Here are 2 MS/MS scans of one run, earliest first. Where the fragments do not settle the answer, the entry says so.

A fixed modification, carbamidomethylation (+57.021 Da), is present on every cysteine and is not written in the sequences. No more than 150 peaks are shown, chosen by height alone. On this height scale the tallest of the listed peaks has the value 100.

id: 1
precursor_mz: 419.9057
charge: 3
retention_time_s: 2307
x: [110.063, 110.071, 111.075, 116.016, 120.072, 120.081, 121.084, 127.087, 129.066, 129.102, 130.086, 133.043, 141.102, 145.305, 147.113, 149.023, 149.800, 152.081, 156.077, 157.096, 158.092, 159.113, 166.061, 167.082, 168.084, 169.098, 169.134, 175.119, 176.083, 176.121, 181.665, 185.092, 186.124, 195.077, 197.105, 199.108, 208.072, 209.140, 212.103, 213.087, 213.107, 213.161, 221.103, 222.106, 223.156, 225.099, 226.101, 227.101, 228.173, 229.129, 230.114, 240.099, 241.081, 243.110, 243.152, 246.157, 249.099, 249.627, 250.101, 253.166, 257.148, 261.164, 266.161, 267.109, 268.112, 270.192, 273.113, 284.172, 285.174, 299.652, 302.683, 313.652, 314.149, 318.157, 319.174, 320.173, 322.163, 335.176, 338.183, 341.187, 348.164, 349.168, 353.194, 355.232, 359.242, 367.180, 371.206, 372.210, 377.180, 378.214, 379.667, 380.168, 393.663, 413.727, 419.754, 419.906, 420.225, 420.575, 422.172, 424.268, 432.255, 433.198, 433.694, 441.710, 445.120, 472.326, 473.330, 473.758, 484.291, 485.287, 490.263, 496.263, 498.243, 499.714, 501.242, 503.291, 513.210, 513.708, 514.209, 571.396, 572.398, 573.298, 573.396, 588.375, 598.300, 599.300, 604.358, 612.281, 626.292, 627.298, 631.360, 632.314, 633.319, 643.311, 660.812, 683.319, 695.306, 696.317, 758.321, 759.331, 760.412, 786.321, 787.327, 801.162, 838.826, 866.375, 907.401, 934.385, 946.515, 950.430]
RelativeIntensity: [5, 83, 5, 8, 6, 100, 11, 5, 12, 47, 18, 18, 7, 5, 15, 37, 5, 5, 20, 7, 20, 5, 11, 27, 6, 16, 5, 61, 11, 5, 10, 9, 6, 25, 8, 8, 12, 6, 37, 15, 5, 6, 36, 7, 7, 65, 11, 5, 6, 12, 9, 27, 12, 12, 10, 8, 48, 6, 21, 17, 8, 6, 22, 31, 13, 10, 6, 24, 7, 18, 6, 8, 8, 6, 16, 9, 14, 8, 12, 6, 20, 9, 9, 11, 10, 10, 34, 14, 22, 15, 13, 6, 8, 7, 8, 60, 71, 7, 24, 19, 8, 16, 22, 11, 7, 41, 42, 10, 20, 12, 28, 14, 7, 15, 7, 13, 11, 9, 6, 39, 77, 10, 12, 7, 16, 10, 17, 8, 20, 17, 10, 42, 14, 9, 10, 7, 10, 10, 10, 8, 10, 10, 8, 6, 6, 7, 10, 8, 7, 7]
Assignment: RRAELEALGSR
Match probability: 0.65
Assignments: 175.12 (y1 +R), 319.17 (y3 +GS), 432.26 (y4 +L), 503.29 (y5 +A), 257.15 (b4++), 378.21 (b6++ +LE), 413.73 (b7++ +A), 158.09 (y1-NH3), 485.29 (y5-H2O), 496.26 (b4-NH3), 490.26 (b9-NH3++), 419.91 (prec+++), 176.12 (y1 isotope)

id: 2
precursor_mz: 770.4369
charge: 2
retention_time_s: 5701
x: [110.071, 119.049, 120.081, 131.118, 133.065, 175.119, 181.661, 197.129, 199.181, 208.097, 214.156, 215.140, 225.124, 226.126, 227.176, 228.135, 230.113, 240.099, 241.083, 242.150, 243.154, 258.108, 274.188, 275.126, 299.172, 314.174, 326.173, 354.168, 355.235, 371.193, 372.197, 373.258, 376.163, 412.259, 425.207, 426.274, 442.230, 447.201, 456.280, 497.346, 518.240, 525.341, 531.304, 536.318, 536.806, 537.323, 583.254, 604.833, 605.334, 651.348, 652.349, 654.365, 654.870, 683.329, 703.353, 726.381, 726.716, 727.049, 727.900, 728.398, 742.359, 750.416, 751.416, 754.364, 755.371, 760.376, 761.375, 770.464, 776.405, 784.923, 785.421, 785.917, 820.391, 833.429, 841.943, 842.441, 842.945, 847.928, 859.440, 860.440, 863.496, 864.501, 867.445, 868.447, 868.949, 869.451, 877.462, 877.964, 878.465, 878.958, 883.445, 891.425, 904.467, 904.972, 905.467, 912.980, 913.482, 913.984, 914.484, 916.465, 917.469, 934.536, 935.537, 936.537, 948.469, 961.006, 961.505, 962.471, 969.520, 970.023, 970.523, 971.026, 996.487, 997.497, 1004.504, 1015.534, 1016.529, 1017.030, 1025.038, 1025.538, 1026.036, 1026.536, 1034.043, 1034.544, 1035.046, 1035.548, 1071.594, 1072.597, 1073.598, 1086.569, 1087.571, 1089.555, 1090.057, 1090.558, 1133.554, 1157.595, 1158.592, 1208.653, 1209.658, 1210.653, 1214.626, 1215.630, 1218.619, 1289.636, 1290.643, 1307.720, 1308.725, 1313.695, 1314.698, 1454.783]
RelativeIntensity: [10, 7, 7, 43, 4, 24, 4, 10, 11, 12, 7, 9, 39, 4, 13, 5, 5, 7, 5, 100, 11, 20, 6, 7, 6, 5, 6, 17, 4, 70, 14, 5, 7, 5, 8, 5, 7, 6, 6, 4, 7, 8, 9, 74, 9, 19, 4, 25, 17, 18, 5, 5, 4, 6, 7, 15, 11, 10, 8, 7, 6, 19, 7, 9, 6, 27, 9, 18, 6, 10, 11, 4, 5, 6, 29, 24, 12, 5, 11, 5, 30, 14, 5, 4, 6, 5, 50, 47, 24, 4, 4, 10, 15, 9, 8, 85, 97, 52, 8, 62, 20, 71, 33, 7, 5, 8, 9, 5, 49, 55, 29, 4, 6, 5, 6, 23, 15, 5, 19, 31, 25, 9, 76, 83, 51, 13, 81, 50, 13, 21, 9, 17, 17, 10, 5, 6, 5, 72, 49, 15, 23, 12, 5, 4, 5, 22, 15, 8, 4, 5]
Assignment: LLVGAAVGVGGDAWVR
Match probability: 0.99
Assignments: 175.12 (y1 +R), 274.19 (y2 +V), 531.30 (y4 +AW), 703.35 (y6 +GD), 760.38 (y7 +G), 859.44 (y8 +V), 916.47 (y9 +G), 1015.53 (y10 +V), 1086.57 (y11 +A), 1157.60 (y12 +A), 1214.63 (y13 +G), 1313.70 (y14 +V), 227.18 (b2 +LL), 525.34 (b6), 742.36 (y7-H2O), 199.18 (a2), 497.35 (a6), 761.38 (y7 isotope), 860.44 (y8 isotope), 917.47 (y9 isotope), 1016.53 (y10 isotope), 1087.57 (y11 isotope), 1158.59 (y12 isotope), 1215.63 (y13 isotope), 1314.70 (y14 isotope)
Apparently also in the isolation window: LQEIAANNFVHHALVDYVVR [z=3] - 242.15 (b2), 371.19 (b3), 373.26 (y3), 536.32 (y4), 651.35 (y5), 750.42 (y6), 863.50 (y7), 934.54 (y8), 1071.59 (y9), 1208.65 (y10), 1307.72 (y11), 1454.78 (y12)

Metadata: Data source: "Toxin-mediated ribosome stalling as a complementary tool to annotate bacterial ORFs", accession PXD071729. The sample was obtained from Mycobacterium tuberculosis H37Rv. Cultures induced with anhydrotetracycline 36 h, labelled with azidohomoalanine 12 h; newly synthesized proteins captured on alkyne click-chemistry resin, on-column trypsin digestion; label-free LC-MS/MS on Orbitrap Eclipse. The proteins had been digested by trypsin. The experiment used Orbitrap Eclipse as its mass spectrometer.